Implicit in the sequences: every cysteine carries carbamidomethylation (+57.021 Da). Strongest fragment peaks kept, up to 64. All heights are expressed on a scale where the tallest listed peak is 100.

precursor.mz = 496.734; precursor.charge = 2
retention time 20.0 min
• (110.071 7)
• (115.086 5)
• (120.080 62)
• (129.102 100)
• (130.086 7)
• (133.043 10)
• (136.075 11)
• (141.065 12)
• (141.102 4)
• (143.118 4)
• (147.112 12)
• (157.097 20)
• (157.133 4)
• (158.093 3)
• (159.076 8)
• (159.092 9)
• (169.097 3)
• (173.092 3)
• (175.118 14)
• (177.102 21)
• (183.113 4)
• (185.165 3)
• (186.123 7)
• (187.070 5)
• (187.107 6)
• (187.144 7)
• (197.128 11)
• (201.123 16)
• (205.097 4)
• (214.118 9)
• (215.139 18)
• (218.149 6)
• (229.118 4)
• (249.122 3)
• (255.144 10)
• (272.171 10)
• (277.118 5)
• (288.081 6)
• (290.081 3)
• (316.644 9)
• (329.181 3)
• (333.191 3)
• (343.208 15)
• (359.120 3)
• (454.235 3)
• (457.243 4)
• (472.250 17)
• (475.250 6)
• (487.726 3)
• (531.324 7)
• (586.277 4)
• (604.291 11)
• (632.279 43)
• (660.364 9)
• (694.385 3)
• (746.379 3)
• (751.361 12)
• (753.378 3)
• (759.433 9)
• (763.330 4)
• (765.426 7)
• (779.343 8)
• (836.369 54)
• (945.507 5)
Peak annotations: 175.118 (y1), 272.171 (y2), 343.208 (y3), 472.250 (y4), 632.279 (y5), 316.644 (y5 2+), 779.343 (y6), 836.369 (y7), 157.097 (b2), 214.118 (b3), 158.093 (y1-NH3), 255.144 (y2-NH3), 454.235 (y4-H2O), 129.102 (a2), 186.123 (a3), 487.726 (precursor-H2O 2+), 141.102 (internal AP-CO), 169.097 (internal AP), 177.102 (internal GF-CO), 205.097 (internal GF), 290.081 (internal CE), 120.080 (F immonium), 133.043 (C(cam) immonium)
Peptide call: GVGFCEAPR - 99%
Elemental formula: C42H65N13O13S; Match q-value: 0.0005

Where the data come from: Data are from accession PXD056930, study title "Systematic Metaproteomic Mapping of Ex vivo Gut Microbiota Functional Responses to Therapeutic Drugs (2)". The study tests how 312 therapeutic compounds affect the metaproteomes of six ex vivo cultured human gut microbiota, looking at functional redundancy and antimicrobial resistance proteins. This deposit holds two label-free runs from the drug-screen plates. Recorded for this sample: organism: human gut metagenome; material: feces (ex vivo cultured gut microbiota). Protease: trypsin. Fragmentation by HCD; spectra measured on Orbitrap Exploris 480.